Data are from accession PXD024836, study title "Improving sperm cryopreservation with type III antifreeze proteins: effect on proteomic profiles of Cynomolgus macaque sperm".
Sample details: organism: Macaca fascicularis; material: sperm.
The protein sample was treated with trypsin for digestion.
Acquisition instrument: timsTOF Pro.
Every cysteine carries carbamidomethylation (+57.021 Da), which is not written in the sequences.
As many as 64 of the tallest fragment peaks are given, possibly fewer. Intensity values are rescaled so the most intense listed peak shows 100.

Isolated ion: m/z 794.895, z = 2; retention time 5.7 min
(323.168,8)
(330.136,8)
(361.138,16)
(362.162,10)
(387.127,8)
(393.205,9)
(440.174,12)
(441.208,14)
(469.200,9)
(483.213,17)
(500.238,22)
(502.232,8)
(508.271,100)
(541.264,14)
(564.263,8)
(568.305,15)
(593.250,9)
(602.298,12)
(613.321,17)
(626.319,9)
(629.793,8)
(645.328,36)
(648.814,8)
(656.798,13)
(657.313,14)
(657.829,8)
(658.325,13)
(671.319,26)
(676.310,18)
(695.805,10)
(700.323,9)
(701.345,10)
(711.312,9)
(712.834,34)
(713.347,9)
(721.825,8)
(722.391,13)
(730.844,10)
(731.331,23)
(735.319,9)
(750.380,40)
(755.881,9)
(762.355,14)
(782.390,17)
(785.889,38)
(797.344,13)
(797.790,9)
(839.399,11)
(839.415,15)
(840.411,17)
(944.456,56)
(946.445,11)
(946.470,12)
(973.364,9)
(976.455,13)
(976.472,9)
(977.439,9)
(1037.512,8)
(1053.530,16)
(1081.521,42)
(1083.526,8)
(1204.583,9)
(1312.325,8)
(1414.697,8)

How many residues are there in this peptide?
Residue count: 14.

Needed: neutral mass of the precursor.
It is 1587.775 Da, since (m/z − 1.00728) × 2 gives that value.

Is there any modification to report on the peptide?
Negative.

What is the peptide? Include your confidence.
1) IGTNNIHGHHPYTK, probability 99%

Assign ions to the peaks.
y4+ 508.271 | b9+ 944.456 | b10+ 1081.521 | b7+ 750.380 | p-H2O++ 785.889 | y5+ 645.328 | b13-H2O++ 712.834 | b12++ 671.319 | b5+ 500.238 | b6+ 613.321 | b5-NH3+ 483.213 | y6+ 782.390 | y7+ 839.415 | b10++ 541.264 | a7+ 722.391 | y10++ 602.298 | y12-NH3++ 701.345 | y3-H2O+ 393.205 | y8+ 976.472 | internal HGHH 469.200 | internal TNN 330.136

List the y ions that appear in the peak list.
y4, y5, y6, y7, y8 and y10.